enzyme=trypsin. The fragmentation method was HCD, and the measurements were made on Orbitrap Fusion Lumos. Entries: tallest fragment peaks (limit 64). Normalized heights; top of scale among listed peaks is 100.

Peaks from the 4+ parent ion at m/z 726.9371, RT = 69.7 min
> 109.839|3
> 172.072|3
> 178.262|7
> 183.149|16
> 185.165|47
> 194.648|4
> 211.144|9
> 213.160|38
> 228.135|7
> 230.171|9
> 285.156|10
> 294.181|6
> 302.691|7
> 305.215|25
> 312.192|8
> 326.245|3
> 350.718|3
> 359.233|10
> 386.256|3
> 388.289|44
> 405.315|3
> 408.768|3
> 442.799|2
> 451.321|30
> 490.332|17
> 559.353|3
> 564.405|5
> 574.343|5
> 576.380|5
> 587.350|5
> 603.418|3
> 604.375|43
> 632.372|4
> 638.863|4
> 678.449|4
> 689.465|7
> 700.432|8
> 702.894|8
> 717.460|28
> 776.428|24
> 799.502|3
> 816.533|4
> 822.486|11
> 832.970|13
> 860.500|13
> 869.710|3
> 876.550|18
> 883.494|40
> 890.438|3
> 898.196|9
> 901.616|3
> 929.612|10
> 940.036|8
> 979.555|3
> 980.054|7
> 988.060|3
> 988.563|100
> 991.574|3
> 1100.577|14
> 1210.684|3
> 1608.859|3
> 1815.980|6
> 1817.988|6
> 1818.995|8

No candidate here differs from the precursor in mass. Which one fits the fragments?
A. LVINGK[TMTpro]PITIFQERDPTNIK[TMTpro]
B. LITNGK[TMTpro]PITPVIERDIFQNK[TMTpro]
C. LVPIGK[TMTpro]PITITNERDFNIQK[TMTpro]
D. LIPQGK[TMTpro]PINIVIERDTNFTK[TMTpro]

LVINGK[TMTpro]PITIFQERDPTNIK[TMTpro], candidate A. Matched b and y ions: 19 for A, 1 for B, 3 for C and 2 for D.

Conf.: very strong
Matched peaks: 172.07: internal NG | 183.15: internal PI-28 | 185.17: a2 | 211.14: internal PI | 213.16: b2 | 228.14: internal IN | 285.16: internal ING | 294.18: internal PIT-18 | 305.22: cleaved tag | 312.19: internal PIT | 326.25: b3 | 451.32: y1 | 490.33: internal GK[TMTpro] | 564.41: y2 | 574.34: y7^2 | 604.38: internal NGK[TMTpro] | 638.86: y8^2 | 678.45: y3 | 702.89: y9^2 | 717.46: internal INGK[TMTpro] | 776.43: y10^2 | 822.49: y16^3 | 832.97: y11^2 | 860.50: y17^3 | 876.55: y5 | 883.49: y12^2 | 898.20: y18^3 | 901.62: a6 | 929.61: b6 | 940.04: y13^2 | 979.56: y14-18^2 | 980.05: y14-17^2 | 988.56: y14^2 | 991.57: y6